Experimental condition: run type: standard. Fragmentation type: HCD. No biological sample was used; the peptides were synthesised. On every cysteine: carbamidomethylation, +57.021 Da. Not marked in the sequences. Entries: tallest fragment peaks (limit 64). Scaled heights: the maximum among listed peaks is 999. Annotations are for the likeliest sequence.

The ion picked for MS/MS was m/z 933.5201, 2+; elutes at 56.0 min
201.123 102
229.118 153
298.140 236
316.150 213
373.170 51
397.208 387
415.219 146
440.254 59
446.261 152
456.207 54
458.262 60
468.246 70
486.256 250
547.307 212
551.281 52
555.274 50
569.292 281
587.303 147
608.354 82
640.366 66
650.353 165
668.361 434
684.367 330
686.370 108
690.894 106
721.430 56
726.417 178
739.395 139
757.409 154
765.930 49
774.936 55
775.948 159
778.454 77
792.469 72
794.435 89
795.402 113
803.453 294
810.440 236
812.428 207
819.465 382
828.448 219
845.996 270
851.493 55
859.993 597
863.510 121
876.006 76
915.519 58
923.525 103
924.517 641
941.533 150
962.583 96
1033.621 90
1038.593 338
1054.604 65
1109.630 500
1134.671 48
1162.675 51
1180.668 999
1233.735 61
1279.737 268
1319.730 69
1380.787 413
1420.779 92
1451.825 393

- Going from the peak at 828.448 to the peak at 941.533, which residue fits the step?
  A difference of 113.085 is observed; it matches leucine or isoleucine (L/I), residue mass 113.084.

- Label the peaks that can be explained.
  y4 446.261, y5 547.307, y6 684.367, y7 812.428, y9 1038.593, y10 1109.630, y11 1180.668, y12 1279.737, y12(2+) 640.366, y13 1380.787, y13(2+) 690.894, y14 1451.825, y14(2+) 726.417, y15(2+) 775.948, y16(2+) 819.465, y17(2+) 876.006, b2 229.118, b3 316.150, b4 415.219, b5 486.256, b6 587.303, b7 686.370, b8 757.409, b9 828.448, b10 941.533, b11 1054.604, b13 1319.730, b14 1420.779, b15(2+) 774.936, b16(2+) 803.453, b17(2+) 859.993, y7-17 795.402, b3-18 298.140, b4-18 397.208, b5-18 468.246, b6-18 569.292, b7-18 668.361, b8-18 739.395, b9-18 810.440, b10-18 923.525, b15-18(2+) 765.930, a2 201.123, a5 458.262, precursor-18(2+) 924.517

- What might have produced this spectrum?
  1) DISVATVAAILQHTKGLE | secure, 99%